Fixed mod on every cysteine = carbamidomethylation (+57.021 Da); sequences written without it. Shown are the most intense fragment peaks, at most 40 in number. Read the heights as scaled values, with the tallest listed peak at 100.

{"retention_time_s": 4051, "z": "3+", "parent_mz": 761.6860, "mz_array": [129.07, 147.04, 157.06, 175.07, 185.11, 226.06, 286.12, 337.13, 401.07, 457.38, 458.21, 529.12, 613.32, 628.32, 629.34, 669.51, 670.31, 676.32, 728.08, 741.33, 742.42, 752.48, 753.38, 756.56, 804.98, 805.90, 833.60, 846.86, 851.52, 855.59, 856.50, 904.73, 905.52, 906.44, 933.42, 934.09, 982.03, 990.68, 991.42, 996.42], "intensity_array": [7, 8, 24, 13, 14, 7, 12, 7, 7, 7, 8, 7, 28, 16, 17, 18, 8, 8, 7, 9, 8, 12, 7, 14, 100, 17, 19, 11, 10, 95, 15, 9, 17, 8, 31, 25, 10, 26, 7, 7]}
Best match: SSENGVTPGYFTEWDAGPGRR
Reliability: 99%
PTMs: none; Molecular formula: C99H143N29O34; Calculated monoisotopic mass: 2282.0352 Da; Mass error: +0.4 ppm; Bonds covered: 8 of 20; Precursor neutral mass: 2282.036 Da; Residues the ladder does not order: S1-E3, Y10-D15, A16-R21
Peaks accounted for: a2 = 147.04, b2-H2O or y1-H2O = 157.06, y1 or b2 = 175.07, b3-H2O = 286.12, b4-NH3 = 401.07, b5-NH3 or y8^2 = 458.21, y6 = 613.32, b13-H2O^2 = 676.32, y12^2 = 728.08, y13^2 = 756.56, y14^2 = 804.98, y15^2 = 855.59, y16^2 = 904.73, y17^2 = 933.42, y18^2 = 990.68

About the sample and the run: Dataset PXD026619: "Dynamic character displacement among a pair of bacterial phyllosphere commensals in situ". The study's record names Rhizobium sp. Leaf68 and Sphingomonas sp. Leaf257. Peptides were produced with trypsin as the protease. Instrument = Orbitrap Fusion; fragmentation = HCD. Low-resolution MS/MS; allow 0.5 m/z on fragment masses.